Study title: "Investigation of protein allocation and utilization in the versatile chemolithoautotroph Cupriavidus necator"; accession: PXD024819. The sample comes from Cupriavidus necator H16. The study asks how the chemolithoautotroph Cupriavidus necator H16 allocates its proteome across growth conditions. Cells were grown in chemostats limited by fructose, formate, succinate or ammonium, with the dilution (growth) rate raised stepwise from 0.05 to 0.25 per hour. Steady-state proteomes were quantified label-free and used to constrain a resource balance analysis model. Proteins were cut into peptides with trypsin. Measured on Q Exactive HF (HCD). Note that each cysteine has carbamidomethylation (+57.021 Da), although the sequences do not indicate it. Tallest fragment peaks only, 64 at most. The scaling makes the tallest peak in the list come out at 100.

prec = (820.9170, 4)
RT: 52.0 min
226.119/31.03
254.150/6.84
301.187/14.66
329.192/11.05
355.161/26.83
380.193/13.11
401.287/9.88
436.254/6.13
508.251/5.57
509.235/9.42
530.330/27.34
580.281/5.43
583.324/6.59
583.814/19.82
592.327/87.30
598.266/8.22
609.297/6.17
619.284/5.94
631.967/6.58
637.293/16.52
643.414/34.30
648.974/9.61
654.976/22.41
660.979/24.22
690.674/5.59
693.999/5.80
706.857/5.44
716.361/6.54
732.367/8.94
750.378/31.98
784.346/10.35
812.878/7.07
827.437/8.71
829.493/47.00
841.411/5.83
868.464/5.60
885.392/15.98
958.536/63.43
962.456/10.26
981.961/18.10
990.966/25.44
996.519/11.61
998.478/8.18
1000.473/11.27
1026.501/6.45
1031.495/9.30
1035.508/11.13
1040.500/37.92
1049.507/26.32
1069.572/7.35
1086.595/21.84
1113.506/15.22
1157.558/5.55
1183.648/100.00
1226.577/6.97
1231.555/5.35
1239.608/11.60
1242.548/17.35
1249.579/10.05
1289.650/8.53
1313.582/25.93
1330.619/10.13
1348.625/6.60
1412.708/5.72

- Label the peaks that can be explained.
  401.287 is y3 +IIR; 530.330 is y4 +E; 643.414 is y5 +L; 829.493 is y6 +W; 958.536 is y7 +E; 1086.595 is y8 +Q; 1183.648 is y9 +P; 592.327 is y9^2+; 380.193 is b3 +EIH; 509.235 is b4 +E; 637.293 is b5 +Q; 750.378 is b6 +I; 962.456 is b8 +PD; 1412.708 is b12; 706.857 is b12^2+; 1049.507 is b19^2+; 1226.577 is b22^2+ +PQE; 998.478 is b26^3+; 1069.572 is y8-17; 583.324 is y9-18^2+; 583.814 is y9-17^2+; 619.284 is b5-18; 990.966 is b18-18^2+; 1040.500 is b19-18^2+; 609.297 is a5; 226.119 is int(PQ); 355.161 is int(PQE); 508.251 is int(IHEQ)

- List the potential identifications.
  EIHEQIPDTHLVMHGSSSVPQEWLEIIR (almost certain, 99%)

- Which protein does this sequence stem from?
  Fructose-bisphosphate aldolase, chromosomal (cbbAC, Q59100), residues 219 to 246; it is shared, with other genes numbering 1.

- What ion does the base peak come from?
  The peak at m/z 1183.648 comes from y9, that is, the last 9 residues (PQEWLEIIR), charge 1+.

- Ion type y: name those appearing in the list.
  y3, y4, y5, y6, y7, y8 and y9.